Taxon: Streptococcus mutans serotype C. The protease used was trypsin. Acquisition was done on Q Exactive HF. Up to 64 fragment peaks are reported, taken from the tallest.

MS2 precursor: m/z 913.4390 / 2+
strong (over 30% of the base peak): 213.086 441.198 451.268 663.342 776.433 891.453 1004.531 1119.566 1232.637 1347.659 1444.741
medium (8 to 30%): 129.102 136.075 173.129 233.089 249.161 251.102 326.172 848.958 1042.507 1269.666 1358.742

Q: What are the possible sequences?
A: YSMPDIDIDLPDIYR (confidence 0.99)

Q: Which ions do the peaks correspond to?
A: [(136.08, "immonium Y"), (213.09, "PD internal"), (233.09, "b_2-H2O"), (251.10, "b_2"), (326.17, "PDI internal"), (441.20, "PDID internal"), (451.27, "y_3"), (663.34, "y_5"), (776.43, "y_6"), (891.45, "y_7"), (1004.53, "y_8"), (1119.57, "y_9"), (1232.64, "y_10"), (1347.66, "y_11"), (1444.74, "y_12")]

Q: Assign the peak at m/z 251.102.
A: m/z 251.102 is assigned as b_2, that is, the first 2 residues (YS), charge 1+.

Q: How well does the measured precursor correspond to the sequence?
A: Computed m/z 913.4375, giving +1.7 ppm error.

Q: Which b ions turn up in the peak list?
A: b2.

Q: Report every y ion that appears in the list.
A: y3, y5, y6, y7, y8, y9, y10, y11 and y12.